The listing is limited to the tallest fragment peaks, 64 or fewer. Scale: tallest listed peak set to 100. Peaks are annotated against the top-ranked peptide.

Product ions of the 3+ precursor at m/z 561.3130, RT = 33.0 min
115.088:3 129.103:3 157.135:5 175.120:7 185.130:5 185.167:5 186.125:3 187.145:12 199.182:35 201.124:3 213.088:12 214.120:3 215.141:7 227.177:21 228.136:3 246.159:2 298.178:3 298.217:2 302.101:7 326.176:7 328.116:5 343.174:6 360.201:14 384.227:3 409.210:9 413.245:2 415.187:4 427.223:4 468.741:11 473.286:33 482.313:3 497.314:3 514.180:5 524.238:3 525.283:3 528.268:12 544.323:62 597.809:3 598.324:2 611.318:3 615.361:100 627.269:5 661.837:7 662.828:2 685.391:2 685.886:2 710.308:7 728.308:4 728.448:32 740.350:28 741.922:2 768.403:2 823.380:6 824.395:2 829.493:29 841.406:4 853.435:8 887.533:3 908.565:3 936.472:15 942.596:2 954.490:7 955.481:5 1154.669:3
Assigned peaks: 615.361 y6; 544.323 y5; 199.182 a2; 473.286 y4; 728.448 y7; 829.493 y8; 740.350 b7; 227.177 b2; 936.472 b9-18; 360.201 y3; 213.088 int. DP; 528.268 b5; 187.145 int. IT-28; 853.435 b8; 954.490 b9; 215.141 int. IT; 175.120 y1; 302.101 int. ADD; 326.176 int. PDI; 343.174 y3-17; 157.135 int. LA-28; 328.116 int. DDP; 185.130 int. LA; 427.223 int. PDIT; 415.187 int. LADD; 228.136 int. IN; 1154.669 y11; 298.217 b3; 246.159 y2; 413.245 b4
Match: LLADDPDITLAAINAR (almost certain, 99%)
Modifications: none
Chemical formula: C73H124N20O25
Monoisotopic mass: 1680.9046 Da
Mass error: +7.4 ppm
Neutral mass: 1680.917 Da

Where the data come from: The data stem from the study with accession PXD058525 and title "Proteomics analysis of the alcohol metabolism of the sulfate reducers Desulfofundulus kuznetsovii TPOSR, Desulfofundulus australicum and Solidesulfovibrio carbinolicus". Conditions of this sample: material: cells; genotype: wild type; treatment: electron donor: ethanol; dose: 20 mM; medium: sulfate basal medium with cobalt and vitamin B12; time: mid-exponential phase. The protease used was trypsin. Acquisition: HCD on Orbitrap Exploris 480.